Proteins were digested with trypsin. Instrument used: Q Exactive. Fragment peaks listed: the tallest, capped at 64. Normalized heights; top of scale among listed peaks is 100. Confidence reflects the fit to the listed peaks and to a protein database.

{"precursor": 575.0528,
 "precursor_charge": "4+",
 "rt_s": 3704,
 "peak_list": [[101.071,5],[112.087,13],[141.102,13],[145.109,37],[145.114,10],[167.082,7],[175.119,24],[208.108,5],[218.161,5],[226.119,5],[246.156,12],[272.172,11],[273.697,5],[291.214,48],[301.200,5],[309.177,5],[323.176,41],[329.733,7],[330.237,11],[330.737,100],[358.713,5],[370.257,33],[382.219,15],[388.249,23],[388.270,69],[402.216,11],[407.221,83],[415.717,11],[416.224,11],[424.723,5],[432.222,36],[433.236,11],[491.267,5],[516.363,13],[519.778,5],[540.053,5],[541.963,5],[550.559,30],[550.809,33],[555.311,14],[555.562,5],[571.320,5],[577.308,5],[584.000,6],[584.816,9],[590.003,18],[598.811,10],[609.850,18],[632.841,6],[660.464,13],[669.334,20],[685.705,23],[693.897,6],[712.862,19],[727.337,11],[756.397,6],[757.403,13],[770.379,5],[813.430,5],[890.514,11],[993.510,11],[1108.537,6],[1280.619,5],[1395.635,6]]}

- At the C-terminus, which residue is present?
  K (lysine).

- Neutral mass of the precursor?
  2296.182 Da. Working: subtract the proton mass 1.00728 from the m/z, then multiply by 4.

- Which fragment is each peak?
  y1 +K(itraq4) at 291.214 | y2 +P at 388.270 | y3 +K(itraq4) at 660.464 | y3^2+ at 330.737 | y4^2+ +D at 388.249 | y5 +D at 890.514 | y9^2+ at 609.850 | y11^2+ +PA at 693.897 | b1 +(itraq4)-T at 246.156 | b3 +AD at 432.222 | b5^2+ +GR at 323.176 | y2-H2O at 370.257 | b7-H3PO4 at 813.430 | b7-H3PO4^2+ at 407.221 | b9-H3PO4^2+ at 491.267 | b10-H3PO4^2+ at 519.778 | b12-H3PO4^2+ at 598.811 | b14-H3PO4^2+ at 712.862 | b15-H3PO4^2+ at 770.379 | a1 at 218.161 | precursor-H3PO4^4+ at 550.559 | int(PAG) at 226.119 | imm R-NH3 at 112.087 | intact tag at 145.109 | precursor-H3PO4^4+ isotope at 550.809

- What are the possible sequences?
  {"(itraq4)-TADGRVS(ph)PAGGTLDDK(itraq4)PK(itraq4)": 0.99}

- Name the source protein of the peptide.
  HMG box transcription factor BBX (Bbx, Q8VBW5), residues 805 to 822.

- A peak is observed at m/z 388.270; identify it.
  The ion y2 accounts for m/z 388.270: the last 2 residues (PK), charge 1+.

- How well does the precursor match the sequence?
  From the calculated m/z, 575.0520, an error of +1.4 ppm follows.

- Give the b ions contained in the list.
  b1, b3 and b5.